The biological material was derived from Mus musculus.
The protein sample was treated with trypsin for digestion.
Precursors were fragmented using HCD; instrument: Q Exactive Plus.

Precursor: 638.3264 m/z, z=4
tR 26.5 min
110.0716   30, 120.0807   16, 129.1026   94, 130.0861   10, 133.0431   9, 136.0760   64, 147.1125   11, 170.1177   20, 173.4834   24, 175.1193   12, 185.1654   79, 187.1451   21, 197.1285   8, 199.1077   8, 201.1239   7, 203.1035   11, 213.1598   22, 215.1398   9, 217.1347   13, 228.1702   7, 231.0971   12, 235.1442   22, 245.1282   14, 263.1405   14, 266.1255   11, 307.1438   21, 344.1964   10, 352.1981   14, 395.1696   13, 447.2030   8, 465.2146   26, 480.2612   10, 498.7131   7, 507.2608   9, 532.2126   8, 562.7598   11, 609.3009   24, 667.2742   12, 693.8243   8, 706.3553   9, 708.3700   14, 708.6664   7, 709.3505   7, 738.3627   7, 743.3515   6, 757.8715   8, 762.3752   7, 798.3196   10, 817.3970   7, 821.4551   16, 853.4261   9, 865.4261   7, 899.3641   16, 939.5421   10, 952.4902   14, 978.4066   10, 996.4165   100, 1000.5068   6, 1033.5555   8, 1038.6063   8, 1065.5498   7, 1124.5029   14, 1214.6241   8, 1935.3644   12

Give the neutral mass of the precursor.
2549.276 Da, i.e. (m/z − 1.00728) × 4.

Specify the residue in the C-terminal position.
Lysine, K.

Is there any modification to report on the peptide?
Yes, it bears carbamidomethylation on C21.

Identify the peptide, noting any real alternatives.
{"IVTIHQEPFVYVKPTMSDGTC(+57.02)K": "high"}

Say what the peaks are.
[(110.0716, "immonium H"), (120.0807, "immonium F"), (129.1026, "y1-H2O"), (130.0861, "y1-NH3"), (133.0431, "immonium C(cam)"), (136.0760, "immonium Y"), (147.1125, "y1"), (185.1654, "a2"), (187.1451, "TI-CO internal"), (197.1285, "TI-H2O internal"), (199.1077, "PT internal"), (201.1239, "VT internal"), (213.1598, "b2"), (215.1398, "TI internal"), (217.1347, "PF-CO internal"), (228.1702, "VK internal"), (235.1442, "VY-CO internal"), (245.1282, "PF internal"), (263.1405, "VY internal"), (266.1255, "HQ internal"), (307.1438, "y2"), (344.1964, "PFV internal"), (352.1981, "TIH internal"), (395.1696, "HQE internal"), (447.2030, "y4-H2O"), (465.2146, "y4"), (480.2612, "TIHQ internal"), (498.7131, "y9++"), (507.2608, "PFVY internal"), (532.2126, "PTMSD internal"), (562.7598, "y10++"), (667.2742, "y6"), (693.8243, "y12++"), (708.6664, "y18+++"), (743.3515, "y13++"), (798.3196, "y7"), (821.4551, "b7"), (865.4261, "y15++"), (899.3641, "y8"), (978.4066, "y9-H2O"), (996.4165, "y9"), (1124.5029, "y10")]

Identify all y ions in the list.
y1, y2, y4, y6, y7, y8, y9, y10, y12, y13, y15 and y18.

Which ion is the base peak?
The ion y9 gives the peak at m/z 996.4165; it corresponds to the last 9 residues (PTMSDGTCK), charge 1+.

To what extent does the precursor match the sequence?
The calculated m/z equals 638.3237; accordingly, the error equals +4.2 ppm.